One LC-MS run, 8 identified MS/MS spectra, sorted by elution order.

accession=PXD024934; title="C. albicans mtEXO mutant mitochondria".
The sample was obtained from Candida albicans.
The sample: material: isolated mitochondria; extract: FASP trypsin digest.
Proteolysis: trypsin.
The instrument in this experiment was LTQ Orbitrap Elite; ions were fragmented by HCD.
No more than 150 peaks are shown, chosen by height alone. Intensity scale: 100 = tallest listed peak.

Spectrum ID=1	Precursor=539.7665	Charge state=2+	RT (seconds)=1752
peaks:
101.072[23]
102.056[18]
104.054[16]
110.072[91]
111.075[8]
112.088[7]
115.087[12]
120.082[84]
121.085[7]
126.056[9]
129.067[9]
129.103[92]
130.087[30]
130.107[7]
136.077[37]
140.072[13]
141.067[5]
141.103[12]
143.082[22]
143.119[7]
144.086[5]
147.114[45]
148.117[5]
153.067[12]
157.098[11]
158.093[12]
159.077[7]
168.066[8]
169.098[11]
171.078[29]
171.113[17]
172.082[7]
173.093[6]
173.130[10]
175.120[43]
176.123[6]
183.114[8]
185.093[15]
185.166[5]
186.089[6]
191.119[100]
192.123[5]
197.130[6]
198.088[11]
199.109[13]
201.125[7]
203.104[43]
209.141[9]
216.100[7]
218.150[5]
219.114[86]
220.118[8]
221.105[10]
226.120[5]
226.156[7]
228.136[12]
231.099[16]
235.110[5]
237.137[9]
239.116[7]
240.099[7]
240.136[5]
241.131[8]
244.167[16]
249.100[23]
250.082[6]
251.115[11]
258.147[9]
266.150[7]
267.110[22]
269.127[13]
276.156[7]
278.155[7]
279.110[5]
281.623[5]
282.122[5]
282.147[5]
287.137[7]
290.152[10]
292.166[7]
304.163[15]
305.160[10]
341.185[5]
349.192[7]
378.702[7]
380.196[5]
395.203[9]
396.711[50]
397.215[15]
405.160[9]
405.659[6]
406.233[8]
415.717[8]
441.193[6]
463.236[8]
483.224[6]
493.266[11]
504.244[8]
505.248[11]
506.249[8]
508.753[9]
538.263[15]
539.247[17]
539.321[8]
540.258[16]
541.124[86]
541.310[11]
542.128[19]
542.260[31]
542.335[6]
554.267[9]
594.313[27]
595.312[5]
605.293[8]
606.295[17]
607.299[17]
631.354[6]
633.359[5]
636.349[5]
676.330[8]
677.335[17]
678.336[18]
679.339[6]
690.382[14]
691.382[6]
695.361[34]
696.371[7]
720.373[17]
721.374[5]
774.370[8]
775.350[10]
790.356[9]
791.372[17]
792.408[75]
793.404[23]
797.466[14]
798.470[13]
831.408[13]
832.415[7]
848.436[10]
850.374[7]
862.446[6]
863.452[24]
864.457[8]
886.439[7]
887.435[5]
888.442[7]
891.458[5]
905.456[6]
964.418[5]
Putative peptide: TEQGSLNAMK
Reliability: fairly confident, 90%
Observed mass: 1077.518 Da | Residues the ladder does not order: T1-E2, G4-L6
Fragment ions: 147.114 = y1; 278.155 = y2; 349.192 = y3; 463.236 = y4; 720.373 = y7; 848.436 = y8; 231.099 = b2; 129.103 = y1-H2O; 130.087 = y1-NH3; 831.408 = y8-NH3; 415.717 = y8-H2O++; 203.104 = a2; 101.072 = immonium Q; 102.056 = immonium E; 104.054 = immonium M; 130.107 = y1-H2O 13C; 148.117 = y1 13C; 721.374 = y7 13C; 832.415 = y8-NH3 13C

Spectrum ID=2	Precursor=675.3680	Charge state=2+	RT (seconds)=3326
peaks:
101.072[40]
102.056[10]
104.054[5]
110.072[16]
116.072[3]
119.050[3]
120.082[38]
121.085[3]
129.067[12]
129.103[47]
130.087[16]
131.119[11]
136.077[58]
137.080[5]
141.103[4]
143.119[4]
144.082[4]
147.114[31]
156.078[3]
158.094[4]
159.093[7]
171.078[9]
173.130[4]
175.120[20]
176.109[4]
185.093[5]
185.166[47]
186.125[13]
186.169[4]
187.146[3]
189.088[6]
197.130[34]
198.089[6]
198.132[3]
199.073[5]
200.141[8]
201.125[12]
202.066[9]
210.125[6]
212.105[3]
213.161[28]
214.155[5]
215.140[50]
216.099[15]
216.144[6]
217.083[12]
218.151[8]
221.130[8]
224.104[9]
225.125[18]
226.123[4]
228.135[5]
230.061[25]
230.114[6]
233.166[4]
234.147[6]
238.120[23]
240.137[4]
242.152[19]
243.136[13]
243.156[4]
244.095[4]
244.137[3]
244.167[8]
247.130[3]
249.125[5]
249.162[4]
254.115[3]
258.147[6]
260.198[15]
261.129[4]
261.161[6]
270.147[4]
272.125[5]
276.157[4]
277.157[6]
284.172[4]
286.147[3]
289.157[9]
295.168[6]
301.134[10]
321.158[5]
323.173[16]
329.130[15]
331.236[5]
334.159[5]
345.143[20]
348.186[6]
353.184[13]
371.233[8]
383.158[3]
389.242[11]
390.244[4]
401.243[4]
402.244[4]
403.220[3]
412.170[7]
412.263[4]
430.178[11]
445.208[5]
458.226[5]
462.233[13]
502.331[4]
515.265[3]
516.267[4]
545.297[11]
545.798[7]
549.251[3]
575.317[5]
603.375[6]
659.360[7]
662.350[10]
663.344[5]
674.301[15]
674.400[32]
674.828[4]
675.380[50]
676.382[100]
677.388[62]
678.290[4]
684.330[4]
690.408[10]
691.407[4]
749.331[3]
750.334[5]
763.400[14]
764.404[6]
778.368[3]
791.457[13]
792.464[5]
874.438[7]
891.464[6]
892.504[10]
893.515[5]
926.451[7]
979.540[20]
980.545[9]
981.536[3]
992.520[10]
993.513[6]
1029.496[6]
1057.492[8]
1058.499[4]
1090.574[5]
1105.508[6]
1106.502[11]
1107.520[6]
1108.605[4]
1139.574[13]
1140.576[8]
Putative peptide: EIQSTTSTIELK
Reliability: confident, 99%
Observed mass: 1348.721 Da | Residues the ladder does not order: E1-I2
Fragment ions: 147.114 = y1; 260.198 = y2; 389.242 = y3; 502.331 = y4; 603.375 = y5; 690.408 = y6; 791.457 = y7; 892.504 = y8; 979.540 = y9; 243.136 = b2; 458.226 = b4; 129.103 = y1-H2O; 130.087 = y1-NH3; 371.233 = y3-H2O; 1090.574 = y10-NH3; 545.297 = y10-H2O++; 225.125 = b2-H2O; 353.184 = b3-H2O; 102.056 = a1; 215.140 = a2; 403.220 = internal TSTI; 101.072 = immonium Q; 216.144 = a2 13C; 244.137 = b2 13C; 390.244 = y3 13C; 545.798 = y10-H2O++ 13C; 691.407 = y6 13C; 792.464 = y7 13C; 980.545 = y9 13C

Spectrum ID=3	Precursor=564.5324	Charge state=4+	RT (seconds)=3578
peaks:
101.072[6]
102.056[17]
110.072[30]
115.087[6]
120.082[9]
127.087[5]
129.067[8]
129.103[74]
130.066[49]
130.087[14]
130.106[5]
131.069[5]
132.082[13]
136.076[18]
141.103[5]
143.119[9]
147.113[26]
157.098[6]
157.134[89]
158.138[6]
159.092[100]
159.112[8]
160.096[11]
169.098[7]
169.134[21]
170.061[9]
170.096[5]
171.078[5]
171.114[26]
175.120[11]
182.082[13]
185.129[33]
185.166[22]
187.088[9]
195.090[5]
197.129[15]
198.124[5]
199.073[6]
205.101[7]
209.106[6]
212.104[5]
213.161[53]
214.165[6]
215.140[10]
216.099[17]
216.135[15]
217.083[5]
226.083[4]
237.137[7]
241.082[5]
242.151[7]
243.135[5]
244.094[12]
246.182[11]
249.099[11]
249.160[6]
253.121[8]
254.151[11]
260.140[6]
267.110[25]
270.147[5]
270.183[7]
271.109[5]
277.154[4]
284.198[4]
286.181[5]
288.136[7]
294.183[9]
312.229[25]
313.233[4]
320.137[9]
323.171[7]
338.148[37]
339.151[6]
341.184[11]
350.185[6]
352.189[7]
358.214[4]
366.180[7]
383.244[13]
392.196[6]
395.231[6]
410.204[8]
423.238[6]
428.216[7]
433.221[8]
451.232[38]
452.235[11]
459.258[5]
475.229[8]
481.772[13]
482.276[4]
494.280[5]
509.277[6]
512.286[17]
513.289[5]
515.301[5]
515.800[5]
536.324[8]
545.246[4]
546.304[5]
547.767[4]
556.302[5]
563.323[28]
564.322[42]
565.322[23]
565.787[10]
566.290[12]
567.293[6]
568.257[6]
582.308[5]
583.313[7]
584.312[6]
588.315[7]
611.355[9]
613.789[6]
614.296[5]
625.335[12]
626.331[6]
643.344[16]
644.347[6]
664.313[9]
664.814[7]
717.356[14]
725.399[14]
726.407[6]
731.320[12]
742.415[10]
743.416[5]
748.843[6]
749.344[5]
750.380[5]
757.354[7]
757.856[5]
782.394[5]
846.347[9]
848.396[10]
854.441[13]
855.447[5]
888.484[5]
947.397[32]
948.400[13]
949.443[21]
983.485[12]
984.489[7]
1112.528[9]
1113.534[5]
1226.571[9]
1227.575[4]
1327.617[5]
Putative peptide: SKPVGSSVWTNEEENVEHVK
Reliability: confident, 99%
Observed mass: 2254.100 Da | Residues the ladder does not order: S1-K2, V4-S7
Fragment ions: 147.113 = y1; 246.182 = y2; 383.244 = y3; 512.286 = y4; 611.355 = y5; 725.399 = y6; 854.441 = y7; 983.485 = y8; 1112.528 = y9; 1226.571 = y10; 613.789 = y10++; 1327.617 = y11; 664.313 = y11++; 757.354 = y12++; 216.135 = b2; 157.098 = b3++; 643.344 = b7; 742.415 = b8; 129.103 = y1-H2O; 130.087 = y1-NH3; 494.280 = y4-H2O; 547.767 = y9-H2O++; 748.843 = y12-NH3++; 198.124 = b2-H2O; 395.231 = b4-NH3; 270.147 = b6-NH3++; 625.335 = b7-H2O; 254.151 = internal PVG; 341.184 = internal PVGS; 366.180 = internal VEH; 428.216 = internal PVGSS; 102.056 = immonium E; 110.072 = immonium H; 159.092 = immonium W; 130.106 = y1-H2O 13C; 160.096 = immonium W 13C; 513.289 = y4 13C; 614.296 = y10++ 13C; 644.347 = b7 13C; 664.814 = y11++ 13C; 726.407 = y6 13C; 743.416 = b8 13C; 749.344 = y12-NH3++ 13C; 757.856 = y12++ 13C; 855.447 = y7 13C; 984.489 = y8 13C; 1113.534 = y9 13C; 1227.575 = y10 13C

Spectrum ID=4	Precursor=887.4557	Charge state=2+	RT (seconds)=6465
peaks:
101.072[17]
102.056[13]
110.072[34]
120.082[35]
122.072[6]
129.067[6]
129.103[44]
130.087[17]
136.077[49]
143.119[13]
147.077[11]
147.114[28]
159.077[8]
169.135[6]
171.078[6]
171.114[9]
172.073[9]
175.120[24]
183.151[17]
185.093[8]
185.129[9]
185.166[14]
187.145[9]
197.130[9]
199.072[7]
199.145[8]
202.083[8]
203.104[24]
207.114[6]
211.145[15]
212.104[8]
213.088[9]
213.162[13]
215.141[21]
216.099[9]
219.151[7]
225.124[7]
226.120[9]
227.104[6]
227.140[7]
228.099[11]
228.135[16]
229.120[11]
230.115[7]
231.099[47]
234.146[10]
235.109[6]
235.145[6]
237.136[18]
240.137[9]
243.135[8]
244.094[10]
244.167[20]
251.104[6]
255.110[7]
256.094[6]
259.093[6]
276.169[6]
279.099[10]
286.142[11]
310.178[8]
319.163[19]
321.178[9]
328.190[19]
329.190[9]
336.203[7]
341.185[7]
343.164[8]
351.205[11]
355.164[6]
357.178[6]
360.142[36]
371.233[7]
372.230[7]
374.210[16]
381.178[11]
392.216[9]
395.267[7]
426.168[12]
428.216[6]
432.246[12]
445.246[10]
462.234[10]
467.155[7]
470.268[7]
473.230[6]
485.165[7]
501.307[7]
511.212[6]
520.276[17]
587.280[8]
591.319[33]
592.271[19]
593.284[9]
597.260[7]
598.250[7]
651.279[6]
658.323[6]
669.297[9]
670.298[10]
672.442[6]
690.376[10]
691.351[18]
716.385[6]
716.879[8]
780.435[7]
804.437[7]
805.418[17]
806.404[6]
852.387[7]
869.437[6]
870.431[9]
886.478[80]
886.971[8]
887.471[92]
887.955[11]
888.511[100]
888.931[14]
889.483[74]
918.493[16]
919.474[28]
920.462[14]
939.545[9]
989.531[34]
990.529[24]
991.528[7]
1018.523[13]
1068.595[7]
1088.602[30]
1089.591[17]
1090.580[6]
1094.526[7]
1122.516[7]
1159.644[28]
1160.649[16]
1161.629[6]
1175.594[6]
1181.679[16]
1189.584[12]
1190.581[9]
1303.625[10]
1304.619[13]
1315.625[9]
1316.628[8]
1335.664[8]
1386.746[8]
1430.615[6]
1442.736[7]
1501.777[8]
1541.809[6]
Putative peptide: NGTDGGLAVALDAVQASSK
Reliability: confident, 98%
Observed mass: 1772.897 Da | Residues the ladder does not order: N1-G2, T3-L7, A13-V14
Fragment ions: 147.114 = y1; 234.146 = y2; 321.178 = y3; 392.216 = y4; 520.276 = y5; 690.376 = y7; 805.418 = y8; 918.493 = y9; 989.531 = y10; 1088.602 = y11; 1159.644 = y12; 172.073 = b2; 129.103 = y1-H2O; 130.087 = y1-NH3; 374.210 = y4-H2O; 255.110 = b3-H2O; 256.094 = b3-NH3; 485.165 = b6-NH3; 597.260 = b7-H2O; 598.250 = b7-NH3; 101.072 = immonium Q; 990.529 = y10 13C; 991.528 = y10 13C2; 1160.649 = y12 13C
Looks chimeric with: TEELNGNVDIVC[Carbamidomethyl]IGDK, 2+, precursor 888.43. Ions: 231.099 = b2; 319.163 = y3; 360.142 = b3; 432.246 = y4; 473.230 = b4; 691.351 = y6; 804.437 = y7; 1018.523 = y9

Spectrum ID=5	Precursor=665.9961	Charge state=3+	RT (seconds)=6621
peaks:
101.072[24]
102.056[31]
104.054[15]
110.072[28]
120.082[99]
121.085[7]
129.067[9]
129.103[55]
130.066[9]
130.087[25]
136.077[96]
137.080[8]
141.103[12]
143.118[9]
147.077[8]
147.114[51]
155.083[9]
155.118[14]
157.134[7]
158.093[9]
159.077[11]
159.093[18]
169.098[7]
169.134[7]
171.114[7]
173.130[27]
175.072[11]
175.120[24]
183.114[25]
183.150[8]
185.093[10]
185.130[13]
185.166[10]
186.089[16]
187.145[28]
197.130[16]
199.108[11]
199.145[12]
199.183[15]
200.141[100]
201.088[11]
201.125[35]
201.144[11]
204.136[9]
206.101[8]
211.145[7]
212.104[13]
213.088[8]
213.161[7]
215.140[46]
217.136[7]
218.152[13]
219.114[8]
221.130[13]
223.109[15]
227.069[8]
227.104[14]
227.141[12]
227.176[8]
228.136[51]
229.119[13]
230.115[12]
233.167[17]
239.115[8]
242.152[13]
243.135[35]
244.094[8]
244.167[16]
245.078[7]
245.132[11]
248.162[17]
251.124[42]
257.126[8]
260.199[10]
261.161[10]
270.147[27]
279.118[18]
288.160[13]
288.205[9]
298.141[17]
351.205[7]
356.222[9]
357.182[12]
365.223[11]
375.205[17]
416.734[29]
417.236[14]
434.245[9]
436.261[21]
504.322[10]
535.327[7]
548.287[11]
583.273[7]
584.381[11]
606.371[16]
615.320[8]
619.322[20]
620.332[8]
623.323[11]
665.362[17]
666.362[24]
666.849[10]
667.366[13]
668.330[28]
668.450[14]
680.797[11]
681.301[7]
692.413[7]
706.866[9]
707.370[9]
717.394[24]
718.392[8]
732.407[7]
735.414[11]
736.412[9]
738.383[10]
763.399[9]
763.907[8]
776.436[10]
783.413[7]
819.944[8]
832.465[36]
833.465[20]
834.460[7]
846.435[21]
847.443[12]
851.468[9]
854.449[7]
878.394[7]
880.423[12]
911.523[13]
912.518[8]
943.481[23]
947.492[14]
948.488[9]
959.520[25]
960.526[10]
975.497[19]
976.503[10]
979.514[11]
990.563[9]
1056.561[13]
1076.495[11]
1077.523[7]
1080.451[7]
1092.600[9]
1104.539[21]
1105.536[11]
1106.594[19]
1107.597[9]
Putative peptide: SSLFASAANAEDPEAVAFAK
Reliability: confident, 99%
Observed mass: 1994.966 Da | Residues the ladder does not order: F4-E11
Fragment ions: 147.114 = y1; 218.152 = y2; 365.223 = y3; 183.114 = y3++; 436.261 = y4; 535.327 = y5; 606.371 = y6; 735.414 = y7; 832.465 = y8; 416.734 = y8++; 947.492 = y9; 175.072 = b2; 288.160 = b3; 129.103 = y1-H2O; 130.087 = y1-NH3; 200.141 = y2-H2O; 201.125 = y2-NH3; 717.394 = y7-H2O; 270.147 = b3-H2O; 147.077 = a2; 212.104 = internal ASA-H2O; 230.115 = internal ASA; 242.152 = internal AVA; 257.126 = internal AAN; 298.141 = internal PEA; 615.320 = internal PEAVAF; 102.056 = immonium E; 120.082 = immonium F; 121.085 = immonium F 13C; 201.144 = y2-H2O 13C; 417.236 = y8++ 13C; 718.392 = y7-H2O 13C; 736.412 = y7 13C; 833.465 = y8 13C; 948.488 = y9 13C
Looks chimeric with: NLEDQIANWTK, 2+, precursor 666.34. Ions: 228.136 = b2; 248.162 = y2; 357.182 = b3; 434.245 = y3; 548.287 = y4; 619.322 = y5; 732.407 = y6; 975.497 = y8; 1104.539 = y9

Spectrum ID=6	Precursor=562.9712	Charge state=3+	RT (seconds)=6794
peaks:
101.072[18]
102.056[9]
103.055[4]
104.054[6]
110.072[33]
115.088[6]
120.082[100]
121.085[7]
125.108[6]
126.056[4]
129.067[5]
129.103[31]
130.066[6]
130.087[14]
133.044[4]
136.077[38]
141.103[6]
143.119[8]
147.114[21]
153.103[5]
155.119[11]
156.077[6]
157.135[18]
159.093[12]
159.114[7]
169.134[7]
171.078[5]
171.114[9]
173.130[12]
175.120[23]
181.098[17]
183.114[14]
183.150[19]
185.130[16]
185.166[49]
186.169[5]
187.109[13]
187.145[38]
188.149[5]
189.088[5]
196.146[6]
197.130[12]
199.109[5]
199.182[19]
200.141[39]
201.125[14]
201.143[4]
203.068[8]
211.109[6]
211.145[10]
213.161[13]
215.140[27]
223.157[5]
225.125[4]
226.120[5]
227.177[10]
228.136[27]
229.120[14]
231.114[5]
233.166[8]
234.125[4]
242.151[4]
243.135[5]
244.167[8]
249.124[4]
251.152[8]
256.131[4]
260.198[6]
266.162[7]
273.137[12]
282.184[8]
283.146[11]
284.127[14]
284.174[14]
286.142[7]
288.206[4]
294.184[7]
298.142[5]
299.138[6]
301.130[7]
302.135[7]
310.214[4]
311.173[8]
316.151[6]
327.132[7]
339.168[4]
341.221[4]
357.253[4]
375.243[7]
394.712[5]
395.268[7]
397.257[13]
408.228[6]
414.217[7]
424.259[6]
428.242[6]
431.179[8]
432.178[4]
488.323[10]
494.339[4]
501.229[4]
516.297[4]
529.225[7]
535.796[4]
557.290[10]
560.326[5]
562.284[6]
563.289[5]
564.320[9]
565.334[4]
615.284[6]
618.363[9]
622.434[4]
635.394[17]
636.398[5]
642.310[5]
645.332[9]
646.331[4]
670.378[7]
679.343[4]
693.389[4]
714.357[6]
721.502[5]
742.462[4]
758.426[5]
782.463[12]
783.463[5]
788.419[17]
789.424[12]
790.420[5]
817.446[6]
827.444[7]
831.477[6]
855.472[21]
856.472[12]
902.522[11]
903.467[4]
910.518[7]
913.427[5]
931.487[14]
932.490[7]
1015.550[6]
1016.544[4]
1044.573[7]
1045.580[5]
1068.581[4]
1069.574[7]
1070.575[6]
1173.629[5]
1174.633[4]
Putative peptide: VIDSVEINFLC[Carbamidomethyl]IHK
Reliability: confident, 99%
Observed mass: 1685.892 Da | Residues the ladder does not order: V1-I2, D3-E6
Fragment ions: 147.114 = y1; 284.174 = y2; 397.257 = y3; 557.290 = y4; 670.378 = y5; 817.446 = y6; 931.487 = y7; 1044.573 = y8; 213.161 = b2; 129.103 = y1-H2O; 130.087 = y1-NH3; 266.162 = y2-H2O; 185.166 = a2; 284.127 = internal DSV-H2O; 298.142 = internal IDS-H2O; 302.135 = internal DSV; 316.151 = internal IDS; 431.179 = internal DSVE; 102.056 = immonium E; 110.072 = immonium H; 120.082 = immonium F; 133.044 = immonium C(cam); 121.085 = immonium F 13C; 186.169 = a2 13C; 432.178 = internal DSVE 13C; 932.490 = y7 13C; 1045.580 = y8 13C
Looks chimeric with: VKPIAIVLPIENNLR, 3+, precursor 563.69. Ions: 175.120 = y1; 288.206 = y2; 622.434 = b6; 645.332 = y5; 721.502 = b7; 855.472 = y7

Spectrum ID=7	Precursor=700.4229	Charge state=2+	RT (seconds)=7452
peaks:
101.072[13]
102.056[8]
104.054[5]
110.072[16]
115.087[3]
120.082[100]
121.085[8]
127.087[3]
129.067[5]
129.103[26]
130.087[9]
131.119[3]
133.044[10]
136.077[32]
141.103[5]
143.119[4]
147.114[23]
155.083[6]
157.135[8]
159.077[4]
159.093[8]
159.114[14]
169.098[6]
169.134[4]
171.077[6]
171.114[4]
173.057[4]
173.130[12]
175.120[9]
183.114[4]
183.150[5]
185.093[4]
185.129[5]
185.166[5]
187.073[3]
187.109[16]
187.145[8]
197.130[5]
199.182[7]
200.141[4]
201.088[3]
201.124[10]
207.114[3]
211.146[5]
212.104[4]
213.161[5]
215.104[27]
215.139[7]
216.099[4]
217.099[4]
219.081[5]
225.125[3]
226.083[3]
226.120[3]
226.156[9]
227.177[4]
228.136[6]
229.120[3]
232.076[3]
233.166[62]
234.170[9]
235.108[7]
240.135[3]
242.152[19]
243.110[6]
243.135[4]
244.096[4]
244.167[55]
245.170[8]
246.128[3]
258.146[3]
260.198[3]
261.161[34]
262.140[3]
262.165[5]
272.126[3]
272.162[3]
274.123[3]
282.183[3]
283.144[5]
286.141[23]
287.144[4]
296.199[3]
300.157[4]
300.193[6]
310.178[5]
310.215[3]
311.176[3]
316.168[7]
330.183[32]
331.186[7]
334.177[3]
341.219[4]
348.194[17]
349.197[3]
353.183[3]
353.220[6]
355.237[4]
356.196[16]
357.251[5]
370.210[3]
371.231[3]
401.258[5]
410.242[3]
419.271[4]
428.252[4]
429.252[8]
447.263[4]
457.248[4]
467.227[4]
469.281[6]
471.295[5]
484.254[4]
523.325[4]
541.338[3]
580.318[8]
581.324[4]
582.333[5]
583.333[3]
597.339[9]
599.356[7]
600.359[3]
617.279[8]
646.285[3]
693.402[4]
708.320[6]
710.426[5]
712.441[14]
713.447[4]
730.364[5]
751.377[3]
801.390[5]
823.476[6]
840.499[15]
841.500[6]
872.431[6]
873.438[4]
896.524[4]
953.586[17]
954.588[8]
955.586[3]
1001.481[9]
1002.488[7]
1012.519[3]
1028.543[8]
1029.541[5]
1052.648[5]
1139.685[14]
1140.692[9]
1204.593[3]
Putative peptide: LFSVLQLQNIPK
Reliability: confident, 99%
Observed mass: 1398.831 Da | Residues the ladder does not order: L1-F2
Fragment ions: 147.114 = y1; 244.167 = y2; 357.251 = y3; 471.295 = y4; 599.356 = y5; 712.441 = y6; 840.499 = y7; 953.586 = y8; 1052.648 = y9; 1139.685 = y10; 261.161 = b2; 348.194 = b3; 447.263 = b4; 129.103 = y1-H2O; 130.087 = y1-NH3; 226.156 = y2-H2O; 582.333 = y5-NH3; 823.476 = y7-NH3; 330.183 = b3-H2O; 429.252 = b4-H2O; 233.166 = a2; 419.271 = a4; 159.114 = internal SV-CO; 169.098 = internal SV-H2O; 183.150 = internal IP-CO; 185.166 = internal VL-CO; 187.109 = internal SV; 200.141 = internal NI-CO; 207.114 = internal FS-CO; 211.146 = internal IP; 213.161 = internal VL; 217.099 = internal FS-H2O; 228.136 = internal NI; 235.108 = internal FS; 242.152 = internal LQ; 243.110 = internal QN; 282.183 = internal SVL-H2O; 300.193 = internal SVL; 316.168 = internal FSV-H2O; 334.177 = internal FSV; 341.219 = internal VLQ; 355.237 = internal LQL; 356.196 = internal LQN; 370.210 = internal QLQ; 428.252 = internal SVLQ; 469.281 = internal LQNI; 484.254 = internal QLQN; 101.072 = immonium Q; 120.082 = immonium F; 121.085 = immonium F 13C; 234.170 = a2 13C; 245.170 = y2 13C; 262.165 = b2 13C; 331.186 = b3-H2O 13C; 349.197 = b3 13C; 583.333 = y5-NH3 13C; 600.359 = y5 13C; 713.447 = y6 13C; 841.500 = y7 13C; 954.588 = y8 13C; 955.586 = y8 13C2; 1140.692 = y10 13C
Looks chimeric with: VDAIEAAIC[Carbamidomethyl]FYK, 2+, precursor 700.35. Ions: 215.104 = b2; 286.141 = b3; 310.178 = y2; 457.248 = y3; 617.279 = y4; 730.364 = y5; 1001.481 = y8

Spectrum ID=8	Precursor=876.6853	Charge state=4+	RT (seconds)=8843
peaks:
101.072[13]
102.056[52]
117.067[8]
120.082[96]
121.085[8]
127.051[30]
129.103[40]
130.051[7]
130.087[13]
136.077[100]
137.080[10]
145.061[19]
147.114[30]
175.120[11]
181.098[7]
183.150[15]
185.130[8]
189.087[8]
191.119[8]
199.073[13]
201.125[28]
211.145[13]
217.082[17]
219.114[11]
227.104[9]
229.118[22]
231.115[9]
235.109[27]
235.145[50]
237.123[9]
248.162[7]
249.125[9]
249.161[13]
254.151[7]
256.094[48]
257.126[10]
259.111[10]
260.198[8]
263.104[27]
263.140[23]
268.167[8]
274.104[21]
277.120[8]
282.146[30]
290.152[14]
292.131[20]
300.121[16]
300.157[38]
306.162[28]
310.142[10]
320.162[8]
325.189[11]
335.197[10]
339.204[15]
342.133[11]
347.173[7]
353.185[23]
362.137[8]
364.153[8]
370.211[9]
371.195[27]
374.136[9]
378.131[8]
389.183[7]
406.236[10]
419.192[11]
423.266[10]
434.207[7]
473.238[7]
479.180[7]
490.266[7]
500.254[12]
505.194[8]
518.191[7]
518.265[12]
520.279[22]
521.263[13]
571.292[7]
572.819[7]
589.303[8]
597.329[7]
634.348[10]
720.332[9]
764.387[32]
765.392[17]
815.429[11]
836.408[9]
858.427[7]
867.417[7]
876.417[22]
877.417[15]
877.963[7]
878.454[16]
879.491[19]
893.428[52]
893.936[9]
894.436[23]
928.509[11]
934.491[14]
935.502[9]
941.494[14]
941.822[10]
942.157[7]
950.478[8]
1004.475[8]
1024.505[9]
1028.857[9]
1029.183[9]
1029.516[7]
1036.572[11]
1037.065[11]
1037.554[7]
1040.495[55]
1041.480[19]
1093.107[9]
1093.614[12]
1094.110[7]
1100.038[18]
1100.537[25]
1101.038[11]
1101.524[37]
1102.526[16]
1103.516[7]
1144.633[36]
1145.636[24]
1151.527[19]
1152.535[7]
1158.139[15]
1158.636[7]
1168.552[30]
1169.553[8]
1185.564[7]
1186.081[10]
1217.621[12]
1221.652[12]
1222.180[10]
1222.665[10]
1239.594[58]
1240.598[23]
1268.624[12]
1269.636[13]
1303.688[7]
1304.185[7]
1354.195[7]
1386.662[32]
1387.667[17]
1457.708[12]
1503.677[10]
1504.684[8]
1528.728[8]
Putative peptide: GSEFDFDTYQEIINRPDGFKPLGLPEDYIK
Reliability: fairly confident, 90%
Observed mass: 3502.712 Da | Residues the ladder does not order: G1-S2, F4-Y9, Q10-E11, I13-K20, P21-L22, G23-L24, P25-D27
Fragment ions: 147.114 = y1; 260.198 = y2; 423.266 = y3; 764.387 = y6; 934.491 = y8; 1144.633 = y10; 572.819 = y10++; 1036.572 = y18++; 1093.107 = y19++; 1221.652 = y21++; 145.061 = b2; 274.104 = b3; 129.103 = y1-H2O; 130.087 = y1-NH3; 406.236 = y3-NH3; 520.279 = y4-H2O; 521.263 = y4-NH3; 127.051 = b2-H2O; 256.094 = b3-H2O; 518.191 = b5-H2O; 117.067 = a2; 268.167 = internal PLG; 342.133 = internal PED; 353.185 = internal QEI-H2O; 364.153 = internal SEF; 371.195 = internal QEI; 378.131 = internal DFD; 479.180 = internal SEFD; 505.194 = internal PEDY; 101.072 = immonium Q; 102.056 = immonium E; 120.082 = immonium F; 136.077 = immonium Y; 121.085 = immonium F 13C; 137.080 = immonium Y 13C; 765.392 = y6 13C; 935.502 = y8 13C; 1037.065 = y18++ 13C; 1093.614 = y19++ 13C; 1094.110 = y19++ 13C2; 1145.636 = y10 13C